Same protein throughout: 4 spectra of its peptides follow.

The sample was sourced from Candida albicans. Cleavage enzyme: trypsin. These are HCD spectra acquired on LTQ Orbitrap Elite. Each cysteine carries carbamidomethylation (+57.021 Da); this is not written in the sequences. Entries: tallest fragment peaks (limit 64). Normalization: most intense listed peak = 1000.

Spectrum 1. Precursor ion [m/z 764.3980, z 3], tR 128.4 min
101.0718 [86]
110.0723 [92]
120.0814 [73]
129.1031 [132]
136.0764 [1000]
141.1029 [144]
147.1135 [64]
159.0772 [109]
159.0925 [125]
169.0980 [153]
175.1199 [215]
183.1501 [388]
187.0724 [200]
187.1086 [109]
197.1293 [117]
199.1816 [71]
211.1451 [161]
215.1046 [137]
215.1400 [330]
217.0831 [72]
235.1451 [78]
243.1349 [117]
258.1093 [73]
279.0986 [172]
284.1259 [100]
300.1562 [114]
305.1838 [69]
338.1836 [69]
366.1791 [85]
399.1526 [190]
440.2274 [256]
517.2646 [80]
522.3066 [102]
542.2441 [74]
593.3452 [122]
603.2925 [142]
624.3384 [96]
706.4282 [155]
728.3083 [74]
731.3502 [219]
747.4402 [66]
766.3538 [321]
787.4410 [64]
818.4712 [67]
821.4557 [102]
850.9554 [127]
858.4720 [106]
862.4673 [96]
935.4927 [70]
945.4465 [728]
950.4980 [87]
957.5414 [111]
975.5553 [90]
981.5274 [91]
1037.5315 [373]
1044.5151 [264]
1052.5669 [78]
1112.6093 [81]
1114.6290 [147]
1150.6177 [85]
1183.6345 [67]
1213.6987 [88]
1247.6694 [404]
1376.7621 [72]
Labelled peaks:
mz,ion
175.1199,y(1) +R
338.1836,y(2) +Y
522.3066,y(4) +AL
593.3452,y(5) +A
706.4282,y(6) +L
821.4557,y(7) +D
950.4980,y(8) +E
1037.5315,y(9) +S
1150.6177,y(10) +I
1247.6694,y(11) +P
624.3384,y(11)^2
440.2274,b(4)
603.2925,b(5) +Y
731.3502,b(6) +Q
366.1791,b(6)^2
945.4465,b(8) +VD
1044.5151,b(9) +V
141.1029,AP-CO internal
169.0980,AP internal
183.1501,PI-CO internal
187.1086,VD-CO internal
197.1293,VP internal
211.1451,PI internal
215.1046,VD internal
217.0831,SE internal
279.0986,DY internal
284.1259,APD internal
300.1562,DLA internal
101.0718,Q immonium
136.0764,Y immonium
Match: RAPDYQVDVPISEDLAALYR
Estimated confidence: very high

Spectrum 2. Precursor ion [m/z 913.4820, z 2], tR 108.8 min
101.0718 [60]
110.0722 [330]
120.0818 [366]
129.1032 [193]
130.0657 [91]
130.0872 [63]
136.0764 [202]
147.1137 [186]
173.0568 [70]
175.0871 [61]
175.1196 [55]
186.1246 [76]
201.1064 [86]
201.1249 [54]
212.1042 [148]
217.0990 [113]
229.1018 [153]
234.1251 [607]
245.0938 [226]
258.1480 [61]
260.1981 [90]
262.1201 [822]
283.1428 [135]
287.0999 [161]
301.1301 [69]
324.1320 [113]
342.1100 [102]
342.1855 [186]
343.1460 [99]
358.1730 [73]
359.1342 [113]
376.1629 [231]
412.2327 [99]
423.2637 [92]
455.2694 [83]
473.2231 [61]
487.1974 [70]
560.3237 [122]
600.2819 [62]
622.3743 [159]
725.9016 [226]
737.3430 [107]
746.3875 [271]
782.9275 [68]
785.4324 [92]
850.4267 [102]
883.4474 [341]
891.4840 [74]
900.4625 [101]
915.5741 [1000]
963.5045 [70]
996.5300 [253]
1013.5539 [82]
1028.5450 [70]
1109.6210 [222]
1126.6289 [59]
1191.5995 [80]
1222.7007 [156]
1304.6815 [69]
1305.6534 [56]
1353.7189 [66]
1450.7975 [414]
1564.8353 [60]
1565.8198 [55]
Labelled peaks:
mz,ion
147.1137,y(1) +K
260.1981,y(2) +L
423.2637,y(3) +Y
560.3237,y(4) +H
746.3875,y(6) +GE
883.4474,y(7) +H
996.5300,y(8) +L
1109.6210,y(9) +L
1222.7007,y(10) +L
1450.7975,y(12) +PM
725.9016,y(12)^2
1564.8353,y(13) +N
782.9275,y(13)^2
262.1201,b(2) +NF
376.1629,b(3) +N
473.2231,b(4) +P
129.1032,y(1)-H2O
130.0872,y(1)-NH3
245.0938,b(2)-NH3
359.1342,b(3)-NH3
234.1251,a(2)
201.1064,PM-CO internal
212.1042,NP internal
229.1018,PM internal
301.1301,HY internal
324.1320,HGE internal
342.1855,PML internal
343.1460,NPM internal
455.2694,PMLL internal
487.1974,GEHY internal
110.0722,H immonium
120.0818,F immonium
136.0764,Y immonium
Match: NFNPMLLLHGEHYLK
Estimated confidence: very high

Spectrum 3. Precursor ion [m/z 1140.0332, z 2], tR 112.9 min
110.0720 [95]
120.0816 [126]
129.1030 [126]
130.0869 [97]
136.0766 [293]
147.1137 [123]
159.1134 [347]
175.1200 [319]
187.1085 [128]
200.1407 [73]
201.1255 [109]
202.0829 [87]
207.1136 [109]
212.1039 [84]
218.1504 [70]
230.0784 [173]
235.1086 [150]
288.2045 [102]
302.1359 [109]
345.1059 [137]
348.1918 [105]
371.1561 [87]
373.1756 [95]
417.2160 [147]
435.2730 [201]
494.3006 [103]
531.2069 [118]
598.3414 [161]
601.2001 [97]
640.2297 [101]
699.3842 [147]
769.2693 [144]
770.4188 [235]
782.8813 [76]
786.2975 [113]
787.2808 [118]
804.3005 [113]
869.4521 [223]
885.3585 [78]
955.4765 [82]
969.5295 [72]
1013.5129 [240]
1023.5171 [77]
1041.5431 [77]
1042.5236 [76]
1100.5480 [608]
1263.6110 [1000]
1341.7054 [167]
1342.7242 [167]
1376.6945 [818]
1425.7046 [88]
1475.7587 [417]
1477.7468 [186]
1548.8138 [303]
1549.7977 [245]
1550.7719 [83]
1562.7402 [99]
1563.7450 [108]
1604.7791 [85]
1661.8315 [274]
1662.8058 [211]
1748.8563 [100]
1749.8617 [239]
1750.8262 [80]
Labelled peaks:
mz,ion
175.1200,y(1) +R
288.2045,y(2) +I
435.2730,y(3) +F
598.3414,y(4) +Y
699.3842,y(5) +T
770.4188,y(6) +A
1013.5129,y(8) +NE
1100.5480,y(9) +S
1263.6110,y(10) +Y
1376.6945,y(11) +I
1475.7587,y(12) +V
1604.7791,y(13) +E
1661.8315,y(14) +G
1748.8563,y(15) +S
187.1085,b(2) +SV
302.1359,b(3) +D
531.2069,b(5) +ND
804.3005,b(8) +SGE
786.2975,b(8)-H2O
787.2808,b(8)-NH3
885.3585,b(9)-H2O
159.1134,a(2)
202.0829,SN internal
230.0784,DN internal
345.1059,DND internal
373.1756,SGEV internal
120.0816,F immonium
136.0766,Y immonium
Match: SVDNDSGEVIYSNEATYFIR
Estimated confidence: very high

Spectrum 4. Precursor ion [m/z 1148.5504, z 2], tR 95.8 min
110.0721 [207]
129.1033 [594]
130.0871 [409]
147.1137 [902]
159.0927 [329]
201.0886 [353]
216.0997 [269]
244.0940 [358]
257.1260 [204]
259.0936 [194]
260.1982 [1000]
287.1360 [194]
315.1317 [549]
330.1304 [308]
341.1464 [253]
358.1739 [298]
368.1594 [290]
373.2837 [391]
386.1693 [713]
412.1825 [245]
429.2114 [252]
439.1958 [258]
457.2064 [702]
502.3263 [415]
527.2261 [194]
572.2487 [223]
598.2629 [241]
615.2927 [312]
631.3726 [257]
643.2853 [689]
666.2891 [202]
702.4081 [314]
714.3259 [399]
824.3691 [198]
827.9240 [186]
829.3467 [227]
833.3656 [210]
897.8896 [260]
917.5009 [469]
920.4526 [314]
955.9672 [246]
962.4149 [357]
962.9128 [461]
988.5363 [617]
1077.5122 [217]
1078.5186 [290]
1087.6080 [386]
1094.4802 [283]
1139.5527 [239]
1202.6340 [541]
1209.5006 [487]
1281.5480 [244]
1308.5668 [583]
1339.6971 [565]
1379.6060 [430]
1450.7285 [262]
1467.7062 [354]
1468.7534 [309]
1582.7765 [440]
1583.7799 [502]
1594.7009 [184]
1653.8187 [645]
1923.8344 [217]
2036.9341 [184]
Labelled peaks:
mz,ion
147.1137,y(1) +K
260.1982,y(2) +I
373.2837,y(3) +I
502.3263,y(4) +E
631.3726,y(5) +E
702.4081,y(6) +A
917.5009,y(8) +SQ
988.5363,y(9) +A
1087.6080,y(10) +V
1202.6340,y(11) +D
1339.6971,y(12) +H
1582.7765,y(14) +DQ
1653.8187,y(15) +A
920.4526,y(16)^2 +W
955.9672,y(17)^2 +A
1077.5122,y(20)^2 +GGE
257.1260,b(4)
386.1693,b(5) +E
457.2064,b(6) +A
643.2853,b(7) +W
714.3259,b(8) +A
829.3467,b(9) +D
1094.4802,b(11) +QH
1209.5006,b(12) +D
1308.5668,b(13) +V
1379.6060,b(14) +A
1594.7009,b(16) +SQ
833.3656,b(17)^2 +A
897.8896,b(18)^2 +E
1923.8344,b(19) +E
962.4149,b(19)^2
129.1033,y(1)-H2O
130.0871,y(1)-NH3
1450.7285,y(13)-NH3
368.1594,b(5)-H2O
439.1958,b(6)-H2O
824.3691,b(17)-H2O^2
358.1739,a(5)
429.2114,a(6)
615.2927,a(7)
1139.5527,precursor-H2O^2
201.0886,EA internal
216.0997,SQ internal
244.0940,DQ internal
259.0936,EE internal
287.1360,ASQ internal
315.1317,ADQ internal
330.1304,AEE internal
110.0721,H immonium
159.0927,W immonium
962.9128,b(19)^2 M+1
1583.7799,y(14) M+1
Match: AAGGEAWADQHDVASQAEEIIK
Estimated confidence: very high

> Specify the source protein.
Peroxisomal hydratase-dehydrogenase-epimerase (FOX2, A0A1D8PJ13).

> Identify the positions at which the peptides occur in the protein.
AAGGEAWADQHDVASQAEEIIK (366-387), NFNPMLLLHGEHYLK (691-705), SVDNDSGEVIYSNEATYFIR (741-760), RAPDYQVDVPISEDLAALYR (785-804).

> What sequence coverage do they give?
The sequence coverage is 77 of 906 residues, equal to 8%.